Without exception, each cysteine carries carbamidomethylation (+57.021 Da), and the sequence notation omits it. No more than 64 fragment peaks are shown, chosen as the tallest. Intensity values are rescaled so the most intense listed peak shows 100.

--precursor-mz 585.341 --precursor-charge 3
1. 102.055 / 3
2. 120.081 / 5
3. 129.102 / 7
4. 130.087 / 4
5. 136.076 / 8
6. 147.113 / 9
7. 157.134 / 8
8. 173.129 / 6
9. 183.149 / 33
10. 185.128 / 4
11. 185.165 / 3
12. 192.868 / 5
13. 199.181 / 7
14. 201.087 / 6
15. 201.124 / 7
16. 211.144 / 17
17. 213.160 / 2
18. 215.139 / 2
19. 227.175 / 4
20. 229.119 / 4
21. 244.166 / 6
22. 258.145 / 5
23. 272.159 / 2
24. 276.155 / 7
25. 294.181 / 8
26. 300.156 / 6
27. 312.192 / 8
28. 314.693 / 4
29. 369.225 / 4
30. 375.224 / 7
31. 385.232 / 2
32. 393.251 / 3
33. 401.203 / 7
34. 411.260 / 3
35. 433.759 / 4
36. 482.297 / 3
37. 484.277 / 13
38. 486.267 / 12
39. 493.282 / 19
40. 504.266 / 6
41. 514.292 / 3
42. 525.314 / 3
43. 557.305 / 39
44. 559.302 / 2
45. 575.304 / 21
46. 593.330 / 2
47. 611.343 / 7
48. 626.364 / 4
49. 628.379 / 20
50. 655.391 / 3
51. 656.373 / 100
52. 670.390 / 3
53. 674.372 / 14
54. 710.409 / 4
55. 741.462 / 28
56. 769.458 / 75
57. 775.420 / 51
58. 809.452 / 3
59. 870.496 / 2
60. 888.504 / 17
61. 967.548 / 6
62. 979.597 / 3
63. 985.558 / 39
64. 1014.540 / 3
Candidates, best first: {"LRTDAVLPLTVAEVQ(+0.98)K": 0.99}
Theoretical neutral mass: 1752.9986 Da; Explained intensity: 88%; Bond coverage: 12 of 15; Source protein: Mesothelin (MSLN, Q13421); Residues: 534-549; Organism: Homo sapiens; Residues whose order the peaks leave open: L1-D4
Peak identities: y_1 = 147.113, y_2 = 276.155, y_3 = 375.224, y_4 = 504.266, y_5 = 575.304, y_6 = 674.372, y_7 = 775.420, y_8 = 888.504, y_9 = 985.558, y_9^2 = 493.282, b_4 = 486.267, b_5 = 557.305, b_6 = 656.373, b_7 = 769.458, b_7^2 = 385.232, b_8^2 = 433.759, b_9 = 979.597, y_1-H2O = 129.102, y_1-NH3 = 130.087, y_2-H2O = 258.145, y_8-H2O = 870.496, y_9-H2O = 967.548, y_9-H2O^2 = 484.277, y_12-NH3^2 = 626.364, a_6 = 628.379, a_7 = 741.462, internal TV-CO = 173.129, internal LP-CO = 183.149, internal VL-CO = 185.165, internal AE = 201.087, internal TV = 201.124, internal LP = 211.144, internal VL = 213.160, internal LT = 215.139, internal EV = 229.119, internal TVA = 272.159, internal PLT-H2O = 294.181, internal VAE = 300.156, internal PLT = 312.192, internal TVAE = 401.203, internal PLTV = 411.260, internal PLTVA = 482.297, internal PLTVAE = 611.343, imm E = 102.055

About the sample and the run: Origin (species): Homo sapiens. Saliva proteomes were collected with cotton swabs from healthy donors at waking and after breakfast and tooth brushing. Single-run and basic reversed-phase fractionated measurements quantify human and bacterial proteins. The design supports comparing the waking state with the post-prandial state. Recorded for this sample: material: saliva; clinical group: healthy; fraction: 1. Digestion of the proteins employed trypsin. The data were collected using HCD fragmentation.